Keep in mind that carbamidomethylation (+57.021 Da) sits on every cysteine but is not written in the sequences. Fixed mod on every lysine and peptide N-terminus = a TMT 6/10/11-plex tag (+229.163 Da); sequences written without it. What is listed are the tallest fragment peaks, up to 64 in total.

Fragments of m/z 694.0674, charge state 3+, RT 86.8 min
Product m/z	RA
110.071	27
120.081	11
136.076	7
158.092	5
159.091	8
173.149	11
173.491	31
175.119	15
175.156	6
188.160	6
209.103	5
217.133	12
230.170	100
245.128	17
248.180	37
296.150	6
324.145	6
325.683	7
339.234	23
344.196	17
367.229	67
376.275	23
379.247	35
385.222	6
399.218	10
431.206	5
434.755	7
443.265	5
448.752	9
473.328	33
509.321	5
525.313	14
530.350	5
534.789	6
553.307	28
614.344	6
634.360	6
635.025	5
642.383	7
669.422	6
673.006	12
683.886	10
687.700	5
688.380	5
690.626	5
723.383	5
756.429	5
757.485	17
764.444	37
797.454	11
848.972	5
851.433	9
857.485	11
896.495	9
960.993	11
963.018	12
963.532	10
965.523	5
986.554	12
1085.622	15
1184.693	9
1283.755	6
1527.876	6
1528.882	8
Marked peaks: 376.275 (y1); 473.328 (y2); 757.485 (y5); 379.247 (y5++); 986.554 (y7); 1085.622 (y8); 1184.693 (y9); 1283.755 (y10); 642.383 (y10++); 1527.876 (y12); 764.444 (y12++); 857.485 (y13++); 367.229 (b1); 553.307 (b2); 325.683 (b3++); 399.218 (b4++); 896.495 (b5); 448.752 (b5++); 669.422 (y4-NH3); 848.972 (y13-NH3++); 339.234 (a1); 525.313 (a2); 217.133 (int. PF-CO); 245.128 (int. PF); 344.196 (int. PFV); 431.206 (int. WPF); 443.265 (int. PFVV); 110.071 (immonium H); 120.081 (immonium F); 159.091 (immonium W); 230.170 (cleaved tag); 1528.882 (y12 iso1)
Suggested sequence: HWPFVVVNDAGRPK
Confidence in the match: 0.99
Mods: only the fixed ones
Elemental formula: C92[13C]8H152N24[15N]2O22
Calculated mass: 2079.1784 Da
Mass error: +1.0 ppm
Explained intensity: 68%
Backbone bonds with an ion: 10 of 13
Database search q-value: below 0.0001
Neutral mass: 2079.180 Da

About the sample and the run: Sample species: Sus scrofa domesticus. Recorded for this sample: strain: Large White; material: myocardial tissue. For digestion, trypsin was used. The mass spectrometer used was Orbitrap Fusion, with HCD as the fragmentation method.